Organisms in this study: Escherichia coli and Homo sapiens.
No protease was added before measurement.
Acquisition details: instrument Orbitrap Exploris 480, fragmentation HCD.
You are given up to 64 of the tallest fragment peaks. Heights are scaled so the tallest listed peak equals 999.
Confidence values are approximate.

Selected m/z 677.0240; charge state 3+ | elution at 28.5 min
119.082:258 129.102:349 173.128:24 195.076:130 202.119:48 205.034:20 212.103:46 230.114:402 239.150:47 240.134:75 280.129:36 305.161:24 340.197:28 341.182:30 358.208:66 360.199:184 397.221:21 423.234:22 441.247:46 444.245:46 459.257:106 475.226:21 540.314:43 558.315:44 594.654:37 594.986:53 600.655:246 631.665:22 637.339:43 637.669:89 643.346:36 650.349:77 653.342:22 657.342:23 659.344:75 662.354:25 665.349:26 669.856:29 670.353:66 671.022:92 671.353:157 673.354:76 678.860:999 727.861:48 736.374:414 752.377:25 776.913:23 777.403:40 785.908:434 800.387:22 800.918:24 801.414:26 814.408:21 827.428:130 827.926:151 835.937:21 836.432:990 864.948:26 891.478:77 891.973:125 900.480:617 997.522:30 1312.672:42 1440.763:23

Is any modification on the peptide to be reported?
No reportable modification.

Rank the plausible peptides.
1) TQKTVDGPSGKLWRDGRGA, confident, 99%

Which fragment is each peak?
a2	202.12
b2-H2O	212.10
b2	230.11
b3-H2O	340.20
b3-NH3	341.18
b3	358.21
y4	360.20
b4-H2O	441.25
internal KTVD	444.25
b4	459.26
y5	475.23
b5-H2O	540.31
y17+++	600.66
y18+++	643.35
y12++	650.35
y13-H2O++	669.86
y13-NH3++	670.35
prec-H2O+++	671.02
prec-NH3+++	671.35
b6	673.35
y13++	678.86
y14-NH3++	727.86
y14++	736.37
y15++	785.91
y7-NH3	800.39
b8	827.43
y16-NH3++	827.93
y16++	836.43
y17-H2O++	891.48
y17-NH3++	891.97
y17++	900.48